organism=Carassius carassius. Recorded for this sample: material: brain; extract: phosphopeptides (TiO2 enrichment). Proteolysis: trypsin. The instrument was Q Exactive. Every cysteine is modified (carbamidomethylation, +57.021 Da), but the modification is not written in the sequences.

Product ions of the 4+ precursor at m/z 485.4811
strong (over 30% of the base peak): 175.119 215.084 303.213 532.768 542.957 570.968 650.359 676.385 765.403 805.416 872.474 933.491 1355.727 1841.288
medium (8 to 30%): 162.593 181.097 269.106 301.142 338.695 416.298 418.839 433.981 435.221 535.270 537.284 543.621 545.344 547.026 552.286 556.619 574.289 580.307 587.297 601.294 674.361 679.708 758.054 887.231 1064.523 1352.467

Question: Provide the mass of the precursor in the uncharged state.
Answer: Multiplying (m/z − 1.00728) by 4 gives a neutral mass of 1937.895 Da.

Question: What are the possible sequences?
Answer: MT[+79.9663]PSKIHMQEMELKR
Probability: 95%

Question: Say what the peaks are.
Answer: y1 at 175.119, b2-98 at 215.084, int HM at 269.106, y2 at 303.213, y5^2 at 338.695, y3 at 416.298, y8^2 at 532.768, y13^3 at 542.957, y4 at 545.344, y9^2 at 601.294, y5 at 676.385, y12^2 at 765.403, y6 at 805.416, y7 at 933.491, y8 at 1064.523

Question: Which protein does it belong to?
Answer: RalBP1-associated Eps domain-containing protein 1-like isoform X1 (LOC113051027, A0A6P6KFE9, Carassius auratus), residues 471 to 485; it is shared, with other genes numbering 2.